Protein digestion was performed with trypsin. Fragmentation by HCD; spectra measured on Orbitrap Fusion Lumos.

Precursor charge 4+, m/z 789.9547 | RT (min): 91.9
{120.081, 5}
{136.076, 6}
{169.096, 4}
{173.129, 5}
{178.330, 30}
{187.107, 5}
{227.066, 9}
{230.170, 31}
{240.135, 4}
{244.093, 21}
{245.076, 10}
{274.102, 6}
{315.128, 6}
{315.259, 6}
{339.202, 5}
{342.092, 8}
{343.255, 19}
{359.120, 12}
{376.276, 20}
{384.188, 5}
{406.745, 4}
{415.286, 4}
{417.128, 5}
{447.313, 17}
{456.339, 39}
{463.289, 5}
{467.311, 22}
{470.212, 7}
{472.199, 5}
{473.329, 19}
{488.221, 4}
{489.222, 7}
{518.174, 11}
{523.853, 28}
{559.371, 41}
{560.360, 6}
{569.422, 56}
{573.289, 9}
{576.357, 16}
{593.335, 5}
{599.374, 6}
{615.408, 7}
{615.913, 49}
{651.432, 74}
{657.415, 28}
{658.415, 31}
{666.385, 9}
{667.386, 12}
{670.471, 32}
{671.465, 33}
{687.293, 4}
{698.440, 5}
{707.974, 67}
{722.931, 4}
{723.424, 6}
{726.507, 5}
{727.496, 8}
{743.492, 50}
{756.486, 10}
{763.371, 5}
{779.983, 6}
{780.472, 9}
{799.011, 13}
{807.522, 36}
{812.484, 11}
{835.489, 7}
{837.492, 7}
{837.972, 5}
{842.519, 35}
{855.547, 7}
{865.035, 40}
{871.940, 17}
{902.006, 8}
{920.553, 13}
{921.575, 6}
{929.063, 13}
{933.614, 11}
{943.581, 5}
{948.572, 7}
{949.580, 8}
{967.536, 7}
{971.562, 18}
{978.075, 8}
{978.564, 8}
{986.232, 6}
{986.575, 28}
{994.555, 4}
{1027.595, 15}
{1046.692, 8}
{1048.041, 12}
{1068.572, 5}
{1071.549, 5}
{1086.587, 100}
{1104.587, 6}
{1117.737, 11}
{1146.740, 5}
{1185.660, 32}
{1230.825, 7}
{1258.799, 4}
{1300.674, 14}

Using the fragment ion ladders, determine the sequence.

In neutral form, the 4+ precursor at m/z 789.9547 has a mass of 3155.790 Da.

The y ladder begins at 19.018 (water plus a proton) and is read from the C-terminus:
y1 376.276: +357.258 = K(+229.16)
y2 447.313: +71.037 = A
y3 576.357: +129.044 = E
y4 933.614: +357.257 = K(+229.16)
y5 1046.692: +113.078 = L/I
y6 1117.737: +71.045 = A
y7 1230.825: +113.088 = L/I
What is left from the last y ion to MH+: 1925.97 = an unread stretch

b series read N-terminus first; origin at a proton (1.007):
b1 343.255: +342.248 = L/I with the terminal +229.16
b2 456.339: +113.084 = L/I
b3 569.422: +113.083 = L/I
b4 670.471: +101.049 = T
b5 727.496: +57.025 = G
b6 842.519: +115.023 = D
b7 971.562: +129.043 = E
b8 1086.587: +115.025 = D
b9 1185.660: +99.073 = V
b10 1300.674: +115.014 = D

Across the two ladders, b 1300.674 to the complement of y 1230.825: 626.31 = an unread stretch

These steps get as far as (tmt)-LLLTGDEDVD[626.31 Da]LALK(tmt)EAK(tmt), leaving the gaps open. Mass does not tell L from I, so L stands for either.

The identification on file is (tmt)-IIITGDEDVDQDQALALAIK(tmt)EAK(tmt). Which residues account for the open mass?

626.31 Da is QDQALA, whose residues add up to 626.302.
The whole peptide comes to 3155.790 Da, against 3155.790 measured.

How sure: firm, 99%
Assignments: int DE-H2O at 227.066, whole tag at 230.170, int DQ at 244.093, int DE at 245.076, int TGD at 274.102, int DQA at 315.128, a_1 at 315.259, b_1 at 343.255, int DQD at 359.120, y_1 at 376.276, int GDED at 417.128, y_2 at 447.313, b_2 at 456.339, y_4²⁺ at 467.311, y_5²⁺ at 523.853, y_6²⁺ at 559.371, b_3 at 569.422, y_3 at 576.357, y_7²⁺ at 615.913, y_8²⁺ at 651.432, b_4 at 670.471, y_9²⁺ at 707.974, b_5 at 727.496, y_10²⁺ at 743.492, y_11-NH3²⁺ at 799.011, y_11²⁺ at 807.522, b_6 at 842.519, y_12²⁺ at 865.035, y_13-NH3²⁺ at 920.553, y_13²⁺ at 929.063, y_4 at 933.614, b_7 at 971.562, y_14²⁺ at 986.575, y_15-NH3²⁺ at 1027.595, y_5 at 1046.692, b_8-H2O at 1068.572, b_8 at 1086.587, y_6 at 1117.737, b_9 at 1185.660, y_7 at 1230.825, b_10 at 1300.674